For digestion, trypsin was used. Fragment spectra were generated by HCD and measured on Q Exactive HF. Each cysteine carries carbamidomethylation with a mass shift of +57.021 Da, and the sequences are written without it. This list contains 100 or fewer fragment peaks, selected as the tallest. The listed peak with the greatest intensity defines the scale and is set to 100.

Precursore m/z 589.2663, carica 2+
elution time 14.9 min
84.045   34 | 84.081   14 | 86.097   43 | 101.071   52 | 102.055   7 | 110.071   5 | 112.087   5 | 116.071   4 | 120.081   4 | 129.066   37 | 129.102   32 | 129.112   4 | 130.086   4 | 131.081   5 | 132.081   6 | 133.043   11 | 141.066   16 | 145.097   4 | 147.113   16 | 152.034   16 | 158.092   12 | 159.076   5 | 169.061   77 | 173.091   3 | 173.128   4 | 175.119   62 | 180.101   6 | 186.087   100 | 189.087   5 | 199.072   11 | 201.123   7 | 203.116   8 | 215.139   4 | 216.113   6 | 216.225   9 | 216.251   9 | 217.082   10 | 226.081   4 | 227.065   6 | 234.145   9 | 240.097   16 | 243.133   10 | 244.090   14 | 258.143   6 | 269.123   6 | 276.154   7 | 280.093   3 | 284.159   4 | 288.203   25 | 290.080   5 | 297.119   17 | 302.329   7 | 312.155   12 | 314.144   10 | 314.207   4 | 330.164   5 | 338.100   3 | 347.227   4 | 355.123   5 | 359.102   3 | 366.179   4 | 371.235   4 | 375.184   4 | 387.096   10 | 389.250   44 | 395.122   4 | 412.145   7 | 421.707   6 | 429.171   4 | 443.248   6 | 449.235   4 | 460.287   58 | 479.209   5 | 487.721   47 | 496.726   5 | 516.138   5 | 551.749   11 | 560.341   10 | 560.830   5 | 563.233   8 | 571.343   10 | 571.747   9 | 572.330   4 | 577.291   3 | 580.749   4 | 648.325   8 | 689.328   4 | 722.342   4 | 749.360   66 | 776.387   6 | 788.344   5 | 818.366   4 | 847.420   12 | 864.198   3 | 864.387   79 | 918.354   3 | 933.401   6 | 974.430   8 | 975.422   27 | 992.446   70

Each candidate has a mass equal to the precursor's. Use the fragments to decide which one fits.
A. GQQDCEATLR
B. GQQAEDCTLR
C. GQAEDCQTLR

Answer: A

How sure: secure, 99%
Fragment annotation: 84.045 [imm E-H2O], 86.097 [imm L/I], 101.071 [imm Q], 102.055 [imm E], 112.087 [imm R-NH3], 129.112 [imm R], 133.043 [imm C(cam)], 145.097 [internal-AT-CO], 158.092 [a2], 169.061 [b2-NH3], 173.091 [internal-AT], 175.119 [y1], 186.087 [b2], 215.139 [internal-TL], 288.203 [y2], 290.080 [internal-CE], 297.119 [b3-NH3], 314.144 [b3], 366.179 [y6-H2O++], 375.184 [y6++], 389.250 [y3], 412.145 [b4-NH3], 429.171 [b4], 460.287 [y4], 487.721 [y8-H2O++], 496.726 [y8++], 551.749 [y9-H2O++], 580.749 [prec-NH3++], 749.360 [y6], 864.387 [y7], 974.430 [y8-H2O], 975.422 [y8-NH3], 992.446 [y8]